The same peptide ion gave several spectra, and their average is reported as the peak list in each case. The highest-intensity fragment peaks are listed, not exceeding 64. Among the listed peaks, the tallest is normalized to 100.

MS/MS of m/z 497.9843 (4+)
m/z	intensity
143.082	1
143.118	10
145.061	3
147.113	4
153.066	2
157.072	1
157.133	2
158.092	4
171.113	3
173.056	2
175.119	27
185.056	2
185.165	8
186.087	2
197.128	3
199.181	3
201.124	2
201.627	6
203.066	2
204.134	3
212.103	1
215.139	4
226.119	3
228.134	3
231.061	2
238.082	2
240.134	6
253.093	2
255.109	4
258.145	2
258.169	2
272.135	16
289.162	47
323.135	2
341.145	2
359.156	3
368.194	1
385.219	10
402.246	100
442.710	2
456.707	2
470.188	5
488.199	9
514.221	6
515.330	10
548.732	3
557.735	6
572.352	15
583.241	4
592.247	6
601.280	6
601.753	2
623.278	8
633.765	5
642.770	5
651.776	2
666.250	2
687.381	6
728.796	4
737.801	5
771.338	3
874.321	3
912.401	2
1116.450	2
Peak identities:
| m/z | ion |
|---|---|
| 175.119 | y1 |
| 289.162 | y2 |
| 402.246 | y3 |
| 201.627 | y3(2+) |
| 515.330 | y4 |
| 258.169 | y4(2+) |
| 572.352 | y5 |
| 687.381 | y6 |
| 231.061 | b2 |
| 359.156 | b3 |
| 488.199 | b4 |
| 601.280 | b5 |
| 912.401 | b8 |
| 456.707 | b8(2+) |
| 514.221 | b9(2+) |
| 557.735 | b10(2+) |
| 651.776 | b12(2+) |
| 737.801 | b14(2+) |
| 158.092 | y1-NH3 |
| 272.135 | y2-NH3 |
| 385.219 | y3-NH3 |
| 341.145 | b3-H2O |
| 470.188 | b4-H2O |
| 548.732 | b10-H2O(2+) |
| 592.247 | b11-H2O(2+) |
| 642.770 | b12-H2O(2+) |
| 728.796 | b14-H2O(2+) |
| 203.066 | a2 |
| 143.118 | int. GL-CO |
| 145.061 | int. N(+0.98)G-CO |
| 171.113 | int. GL |
| 173.056 | int. N(+0.98)G |
| 201.124 | int. IS |
| 228.134 | int. IN |
| 240.134 | int. KE-H2O |
| 253.093 | int. HD |
| 258.145 | int. KE |
Likeliest peptide: DDKEISSHDSSTN(+0.98)GLINR (99%)
PTMs: deamidation on N13; Calculated mass: 1987.9083 Da; From protein: Glucose-6-phosphate isomerase (pgi, P0A6T1)

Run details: The sample was taken from Escherichia coli. Note that fragmentation was by HCD.